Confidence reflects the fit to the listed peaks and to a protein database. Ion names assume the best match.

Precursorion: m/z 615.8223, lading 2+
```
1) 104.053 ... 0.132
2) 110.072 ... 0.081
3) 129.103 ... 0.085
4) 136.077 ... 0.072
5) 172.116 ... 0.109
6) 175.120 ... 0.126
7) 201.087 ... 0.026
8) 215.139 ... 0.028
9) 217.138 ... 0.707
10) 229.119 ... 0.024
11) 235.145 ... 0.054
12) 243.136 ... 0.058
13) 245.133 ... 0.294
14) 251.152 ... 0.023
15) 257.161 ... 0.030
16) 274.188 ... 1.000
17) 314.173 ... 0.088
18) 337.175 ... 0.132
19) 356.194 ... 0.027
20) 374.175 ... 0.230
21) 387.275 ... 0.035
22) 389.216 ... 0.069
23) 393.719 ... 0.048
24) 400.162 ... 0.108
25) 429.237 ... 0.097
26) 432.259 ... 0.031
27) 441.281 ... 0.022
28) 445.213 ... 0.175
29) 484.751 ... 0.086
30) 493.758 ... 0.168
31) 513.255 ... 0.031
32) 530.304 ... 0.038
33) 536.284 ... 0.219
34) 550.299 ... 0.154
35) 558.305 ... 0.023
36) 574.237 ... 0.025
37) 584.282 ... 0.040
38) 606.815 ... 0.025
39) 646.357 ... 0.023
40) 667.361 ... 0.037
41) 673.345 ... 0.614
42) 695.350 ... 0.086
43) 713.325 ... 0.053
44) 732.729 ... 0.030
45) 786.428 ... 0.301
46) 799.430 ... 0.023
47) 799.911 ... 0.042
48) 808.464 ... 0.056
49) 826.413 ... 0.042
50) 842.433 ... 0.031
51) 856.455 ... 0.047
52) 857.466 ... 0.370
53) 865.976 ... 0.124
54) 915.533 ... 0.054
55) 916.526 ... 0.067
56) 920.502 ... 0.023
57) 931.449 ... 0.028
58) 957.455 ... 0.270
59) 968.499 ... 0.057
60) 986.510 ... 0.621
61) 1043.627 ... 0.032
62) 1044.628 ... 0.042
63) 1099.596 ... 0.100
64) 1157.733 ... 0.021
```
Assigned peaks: 175.120 -> y1 +R, 274.188 -> y2 +V, 389.216 -> y3 +D, 536.284 -> y4 +F, 673.345 -> y5 +H, 337.175 -> y5++, 786.428 -> y6 +L, 393.719 -> y6++, 857.466 -> y7 +A, 429.237 -> y7++, 986.510 -> y8 +E, 493.758 -> y8++, 1099.596 -> y9 +L, 550.299 -> y9++, 245.133 -> b2 +ML, 374.175 -> b3 +E, 445.213 -> b4 +A, 842.433 -> b7 +LHF, 957.455 -> b8 +D, 257.161 -> y2-NH3, 968.499 -> y8-H2O, 484.751 -> y8-H2O++, 217.138 -> a2, 606.815 -> precursor-H2O++, 201.087 -> int(EA), 215.139 -> int(LE-CO), 243.136 -> int(LE), 251.152 -> int(LH), 314.173 -> int(LEA), 400.162 -> int(HFD), 104.053 -> Imm-M, 110.072 -> Imm-H
What it could be:
1) MLEALHFDVR (prob. 0.99)
Modifications: none; Elemental formula: C55H87N15O15S; Calculated monoisotopic mass: 1229.6227 Da; Precursor error: +6.0 ppm; Bond coverage: 9 of 9; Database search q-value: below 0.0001; Protein: Methenyltetrahydromethanopterin cyclohydrolase (mch, Q6LY02); Location: 194-203; Residues the ladder does not order: none

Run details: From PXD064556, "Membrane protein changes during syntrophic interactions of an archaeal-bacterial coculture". The study covers Nitratidesulfovibrio vulgaris str. Hildenborough and Methanococcus maripaludis S2. The sample: material: whole cells; medium: CCMA medium, anaerobic, 37 °C; time: stationary phase. The digesting enzyme was trypsin. Instrument and fragmentation method: Orbitrap Exploris 480, HCD.